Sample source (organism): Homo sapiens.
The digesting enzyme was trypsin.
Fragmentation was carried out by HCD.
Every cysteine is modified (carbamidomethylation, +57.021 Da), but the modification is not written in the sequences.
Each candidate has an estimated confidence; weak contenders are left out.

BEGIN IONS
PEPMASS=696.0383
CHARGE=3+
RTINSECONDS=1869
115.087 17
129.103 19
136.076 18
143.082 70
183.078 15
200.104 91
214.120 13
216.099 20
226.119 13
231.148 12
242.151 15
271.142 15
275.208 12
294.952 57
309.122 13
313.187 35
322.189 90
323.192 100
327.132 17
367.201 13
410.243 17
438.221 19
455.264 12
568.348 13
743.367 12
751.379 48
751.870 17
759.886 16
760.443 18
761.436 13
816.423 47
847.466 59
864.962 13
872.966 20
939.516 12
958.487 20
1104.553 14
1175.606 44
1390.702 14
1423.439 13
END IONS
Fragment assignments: 115.087 [a2], 129.103 [y1-H2O], 143.082 [b2], 214.120 [b3], 216.099 [SGA internal], 271.142 [AAQ internal], 275.208 [y2], 313.187 [AQL internal], 455.264 [b5], 568.348 [b6], 759.886 [y14(2+)], 816.423 [y15(2+)], 847.466 [y8], 872.966 [y16(2+)], 1175.606 [y11], 1390.702 [y13]
Proposed peptides: {"AAAQLLQSQAQ(deam)QSGAQQTKK": "70%", "AAAQLLQSQAQQ(deam)SGAQQTKK": "25%"}
The fragments leave the site open.